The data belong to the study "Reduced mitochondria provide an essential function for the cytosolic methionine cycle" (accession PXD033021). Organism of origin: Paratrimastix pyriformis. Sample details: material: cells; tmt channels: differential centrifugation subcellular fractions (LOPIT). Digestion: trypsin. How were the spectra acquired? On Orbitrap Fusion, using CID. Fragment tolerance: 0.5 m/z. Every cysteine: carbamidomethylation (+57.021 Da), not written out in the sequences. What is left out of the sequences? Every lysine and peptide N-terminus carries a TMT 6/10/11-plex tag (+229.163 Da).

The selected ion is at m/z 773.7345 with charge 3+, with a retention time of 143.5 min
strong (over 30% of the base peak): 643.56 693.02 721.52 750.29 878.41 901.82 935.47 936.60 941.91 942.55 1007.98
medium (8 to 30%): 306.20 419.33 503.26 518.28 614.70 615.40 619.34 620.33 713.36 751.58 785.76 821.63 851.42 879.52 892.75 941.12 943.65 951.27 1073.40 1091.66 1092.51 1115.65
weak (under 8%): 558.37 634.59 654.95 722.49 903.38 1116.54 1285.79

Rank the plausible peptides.
1) SGEPLTADDLGVGGAMTVLMR (99%)

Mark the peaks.
306.20: y2, 419.33: y3, 503.26: b3, 518.28: y4, 558.37: b9²⁺, 614.70: b10²⁺, 619.34: y5, 620.33: y5 iso1, 634.59: b11-H2O²⁺, 643.56: b11²⁺, 693.02: b12²⁺, 713.36: b5, 721.52: b13²⁺, 750.29: y6, 785.76: b15²⁺, 878.41: y8, 879.52: y8 iso1, 901.82: b17²⁺, 935.47: y9, 941.91: b18-H2O²⁺, 951.27: b18²⁺, 1007.98: b19²⁺, 1091.66: y11, 1115.65: b9, 1116.54: b9 iso1, 1285.79: b11

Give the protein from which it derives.
formate--tetrahydrofolate ligase (PAPYR_5307, A0ABQ8UMU2), residues 286 to 306.

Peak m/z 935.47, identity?
Ion y9 is the peak at m/z 935.47: the last 9 residues (GGAMTVLMR), charge 1+.

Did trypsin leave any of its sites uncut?
Count: 0.

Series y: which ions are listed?
y2, y3, y4, y5, y6, y8, y9 and y11.